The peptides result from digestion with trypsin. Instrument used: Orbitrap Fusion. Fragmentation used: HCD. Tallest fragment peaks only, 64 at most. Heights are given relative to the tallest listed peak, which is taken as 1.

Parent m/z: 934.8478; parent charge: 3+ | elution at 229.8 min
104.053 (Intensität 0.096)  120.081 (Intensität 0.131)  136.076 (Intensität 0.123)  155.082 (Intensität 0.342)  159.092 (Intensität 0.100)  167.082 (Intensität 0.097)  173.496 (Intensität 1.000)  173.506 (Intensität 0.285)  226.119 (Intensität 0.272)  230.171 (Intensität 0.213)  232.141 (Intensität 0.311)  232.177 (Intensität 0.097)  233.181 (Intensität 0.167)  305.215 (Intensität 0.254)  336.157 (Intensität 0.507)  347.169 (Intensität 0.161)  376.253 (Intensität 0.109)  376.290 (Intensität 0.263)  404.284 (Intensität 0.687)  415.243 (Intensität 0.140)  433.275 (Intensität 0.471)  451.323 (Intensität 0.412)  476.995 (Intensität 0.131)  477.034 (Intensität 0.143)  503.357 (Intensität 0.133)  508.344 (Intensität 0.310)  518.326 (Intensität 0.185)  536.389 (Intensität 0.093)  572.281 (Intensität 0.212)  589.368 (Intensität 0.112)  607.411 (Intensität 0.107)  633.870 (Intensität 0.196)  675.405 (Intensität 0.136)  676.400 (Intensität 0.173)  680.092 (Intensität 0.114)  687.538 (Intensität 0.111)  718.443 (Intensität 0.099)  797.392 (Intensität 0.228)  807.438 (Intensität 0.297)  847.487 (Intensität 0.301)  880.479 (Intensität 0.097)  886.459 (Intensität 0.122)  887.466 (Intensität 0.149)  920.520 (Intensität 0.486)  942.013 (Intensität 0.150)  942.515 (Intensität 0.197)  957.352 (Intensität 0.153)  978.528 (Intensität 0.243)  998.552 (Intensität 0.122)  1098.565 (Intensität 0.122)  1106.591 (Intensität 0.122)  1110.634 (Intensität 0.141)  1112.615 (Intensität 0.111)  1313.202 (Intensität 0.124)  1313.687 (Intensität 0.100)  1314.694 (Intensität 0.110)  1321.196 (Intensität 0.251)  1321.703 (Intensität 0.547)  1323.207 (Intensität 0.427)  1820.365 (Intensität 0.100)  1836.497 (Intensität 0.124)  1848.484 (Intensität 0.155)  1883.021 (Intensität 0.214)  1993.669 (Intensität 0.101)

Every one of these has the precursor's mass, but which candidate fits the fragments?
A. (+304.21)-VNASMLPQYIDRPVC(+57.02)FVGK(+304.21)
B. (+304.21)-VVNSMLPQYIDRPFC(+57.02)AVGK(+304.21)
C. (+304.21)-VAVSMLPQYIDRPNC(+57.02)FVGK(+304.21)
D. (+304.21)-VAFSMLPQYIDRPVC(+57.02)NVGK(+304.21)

It's A: (+304.21)-VNASMLPQYIDRPVC(+57.02)FVGK(+304.21). The matched b and y ions number 15 for A, 6 for B, 5 for C and 5 for D.

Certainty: secure
Ions assigned: 104.05 [M immonium]; 120.08 [F immonium]; 136.08 [Y immonium]; 305.22 [intact tag]; 376.29 [a1]; 404.28 [b1]; 451.32 [y1]; 508.34 [y2]; 518.33 [b2]; 589.37 [b3]; 607.41 [y3]; 633.87 [y8^2]; 676.40 [b4]; 807.44 [b5]; 920.52 [b6]; 942.01 [y13^2]; 942.52 [y13^2 isotope]; 998.55 [y14^2]; 1098.57 [b16^2]; 1110.63 [y7]; 1883.02 [y13]